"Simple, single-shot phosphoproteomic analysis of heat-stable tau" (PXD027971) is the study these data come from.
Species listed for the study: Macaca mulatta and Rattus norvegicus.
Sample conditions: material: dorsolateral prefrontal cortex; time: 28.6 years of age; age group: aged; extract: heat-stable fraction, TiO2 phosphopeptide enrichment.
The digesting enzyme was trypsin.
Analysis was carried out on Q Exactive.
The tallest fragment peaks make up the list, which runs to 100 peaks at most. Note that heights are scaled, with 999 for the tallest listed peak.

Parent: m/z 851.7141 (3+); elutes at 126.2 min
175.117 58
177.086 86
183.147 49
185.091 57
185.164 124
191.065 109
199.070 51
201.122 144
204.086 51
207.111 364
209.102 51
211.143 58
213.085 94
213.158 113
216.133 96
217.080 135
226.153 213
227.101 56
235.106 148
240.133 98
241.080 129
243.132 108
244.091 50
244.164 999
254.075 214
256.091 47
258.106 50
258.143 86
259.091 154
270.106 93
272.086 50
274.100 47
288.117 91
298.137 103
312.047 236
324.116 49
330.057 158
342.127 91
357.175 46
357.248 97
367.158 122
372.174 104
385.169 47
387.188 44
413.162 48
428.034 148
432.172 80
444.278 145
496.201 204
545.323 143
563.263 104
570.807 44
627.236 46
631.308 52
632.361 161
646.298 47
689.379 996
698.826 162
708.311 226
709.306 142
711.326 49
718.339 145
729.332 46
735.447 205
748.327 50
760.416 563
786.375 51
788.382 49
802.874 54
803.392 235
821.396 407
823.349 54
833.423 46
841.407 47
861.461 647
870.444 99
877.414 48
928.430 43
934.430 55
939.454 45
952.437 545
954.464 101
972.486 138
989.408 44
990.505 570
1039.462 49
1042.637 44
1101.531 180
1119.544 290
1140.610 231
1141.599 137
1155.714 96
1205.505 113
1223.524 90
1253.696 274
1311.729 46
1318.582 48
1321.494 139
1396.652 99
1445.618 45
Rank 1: SFSKEELMSS[Phospho]DLEETAGSTSLPK
Match confidence: fairly confident, 85%
Runners-up: SFSKEELMS[Phospho]SDLEETAGSTSLPK (doubtful, 15%)
Molecular formula: C104H170N25O45PS | Calculated mass: 2552.1241 Da | Backbone bonds with an ion: 16 of 22 | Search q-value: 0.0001
Marked peaks under the best match:
m/z 244.16: y2
m/z 689.38: y7
m/z 861.46: y9
m/z 990.51: y10
m/z 760.42: y8
m/z 952.44: b8
m/z 821.40: b7
m/z 207.11: a2
m/z 1119.54: y11
m/z 803.39: b7-H2O
m/z 708.31: b6
m/z 226.15: y2-H2O
m/z 1101.53: y11-H2O
m/z 632.36: y6
m/z 259.09: internal EE
m/z 235.11: b2
m/z 444.28: y4
m/z 201.12: internal SL
m/z 545.32: y5
m/z 1321.49: b11
m/z 972.49: y10-H2O
m/z 241.08: internal EE-H2O
m/z 243.13: internal EL
m/z 372.17: internal EEL
m/z 240.13: internal KE-H2O
m/z 357.25: y3
m/z 216.13: internal SK
m/z 1223.52: b11-H3PO4
m/z 258.14: internal KE
m/z 211.14: internal LP
m/z 934.43: b8-H2O
m/z 1039.46: b9
m/z 183.15: internal LP-CO
m/z 387.19: internal KEE